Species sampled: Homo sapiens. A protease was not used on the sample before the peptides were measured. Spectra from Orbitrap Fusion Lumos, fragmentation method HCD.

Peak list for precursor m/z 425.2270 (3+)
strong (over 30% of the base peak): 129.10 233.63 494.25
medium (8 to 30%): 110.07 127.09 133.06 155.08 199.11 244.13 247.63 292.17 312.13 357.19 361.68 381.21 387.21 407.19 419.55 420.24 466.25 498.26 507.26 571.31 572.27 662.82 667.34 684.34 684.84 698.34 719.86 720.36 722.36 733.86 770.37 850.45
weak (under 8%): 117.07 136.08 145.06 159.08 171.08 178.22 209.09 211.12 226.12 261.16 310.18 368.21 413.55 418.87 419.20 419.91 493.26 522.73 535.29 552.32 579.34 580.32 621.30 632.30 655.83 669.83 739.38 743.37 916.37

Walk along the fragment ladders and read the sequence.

With m/z 425.2270 and charge 3+, the precursor has a neutral mass of 1272.659 Da.

Stepping through the y ions from the C-terminus, beginning from water plus a proton (19.018):
y1 133.06: +114.04 = N
y2 261.16: +128.10 = K
y4 552.32: +291.16 = a gap, perhaps K + Y
y5 667.34: +115.02 = D
From the last y ion to the whole peptide (MH+): 606.33 = a gap, not read here

From a start of one proton (1.007), the b ions read from the N-terminal end:
b ion 357.19: +356.18 = a gap, not read here
b ion 494.25: +137.06 = H
b ion 722.36: +228.11 = a gap, perhaps D + L/I, or E + V, or M + P
b ion 850.45: +128.09 = K
Remaining mass between the last b ion and MH+ - H2O: 405.21 = a gap, not read here

Between the cleavages of b 494.25 and y 667.34, by the precursor mass: 113.08 = L/I
Between the cleavages of b 850.45 and y 261.16, by the precursor mass: 163.06 = Y

From these steps alone: (356.18 Da)HLDKYKN. L = Leu or Ile.

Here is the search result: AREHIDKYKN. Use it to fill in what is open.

Gap 356.18 -> ARE (356.181)
Calculated mass 1272.657 Da; observed 1272.659 Da.

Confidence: 0.99
Fragment ions: 133.06 y1, 261.16 y2, 552.32 y4, 667.34 y5, 357.19 b3, 494.25 b4, 247.63 b4²⁺, 722.36 b6, 361.68 b6²⁺, 850.45 b7, 507.26 b8²⁺, 571.31 b9²⁺, 244.13 y2-NH3, 407.19 y3-NH3, 535.29 y4-NH3, 211.12 b2-NH3, 498.26 b8-H2O²⁺, 466.25 a4, 419.55 precursor-NH3³⁺, 110.07 immonium H, 136.08 immonium Y